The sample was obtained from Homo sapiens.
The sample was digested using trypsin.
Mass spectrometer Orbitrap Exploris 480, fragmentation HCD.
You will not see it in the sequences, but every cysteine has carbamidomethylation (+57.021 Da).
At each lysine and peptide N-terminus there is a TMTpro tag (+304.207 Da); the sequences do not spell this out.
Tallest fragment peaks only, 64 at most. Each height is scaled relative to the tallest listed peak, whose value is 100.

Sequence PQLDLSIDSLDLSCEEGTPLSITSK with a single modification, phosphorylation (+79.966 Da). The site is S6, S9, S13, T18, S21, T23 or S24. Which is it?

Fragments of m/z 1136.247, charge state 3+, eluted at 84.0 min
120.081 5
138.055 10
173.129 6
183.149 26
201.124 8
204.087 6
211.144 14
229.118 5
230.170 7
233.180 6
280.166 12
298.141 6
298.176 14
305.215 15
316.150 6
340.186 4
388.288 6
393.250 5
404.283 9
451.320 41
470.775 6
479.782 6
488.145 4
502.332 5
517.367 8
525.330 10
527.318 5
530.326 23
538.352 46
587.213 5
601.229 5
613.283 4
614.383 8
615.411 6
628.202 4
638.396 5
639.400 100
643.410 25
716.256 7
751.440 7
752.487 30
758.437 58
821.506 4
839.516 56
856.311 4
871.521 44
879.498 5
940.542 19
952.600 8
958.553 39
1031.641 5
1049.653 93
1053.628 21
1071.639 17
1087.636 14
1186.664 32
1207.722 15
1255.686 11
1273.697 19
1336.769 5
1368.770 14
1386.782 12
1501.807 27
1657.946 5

With the modification at S13, the peptide reads PQLDLSIDSLDLS[Phospho]CEEGTPLSITSK. b9 at 1273.697, b10 at 1386.782 and b11 at 1501.807 can be explained by S13 but not by S9. Ion(s) y9 at 1207.722 and y10 at 1336.769: match for S13, no match for T18. Localization to S13 is in line with b6 at 958.553, b8 at 1186.664 and b11 at 1501.807; localization to S6 is not.

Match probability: 98%
Peaks accounted for: 173.129 = LS-CO internal, 183.149 = PL-CO internal, 201.124 = LS internal, 211.144 = PL internal, 229.118 = LD internal, 280.166 = PLS-H2O internal, 298.141 = DLS-H2O internal, 298.176 = PLS internal, 305.215 = cleaved tag, 316.150 = DLS internal, 451.320 = y1, 502.332 = a2, 525.330 = y7 2+, 530.326 = b2, 538.352 = y2, 615.411 = a3, 639.400 = y3, 643.410 = b3, 752.487 = y4, 758.437 = b4, 821.506 = y5-H2O, 839.516 = y5, 871.521 = b5, 940.542 = b6-H2O, 952.600 = y6, 958.553 = b6, 1031.641 = y7-H2O, 1049.653 = y7, 1053.628 = b7-H2O, 1071.639 = b7, 1186.664 = b8, 1207.722 = y9, 1255.686 = b9-H2O, 1273.697 = b9, 1336.769 = y10, 1368.770 = b10-H2O, 1386.782 = b10, 1501.807 = b11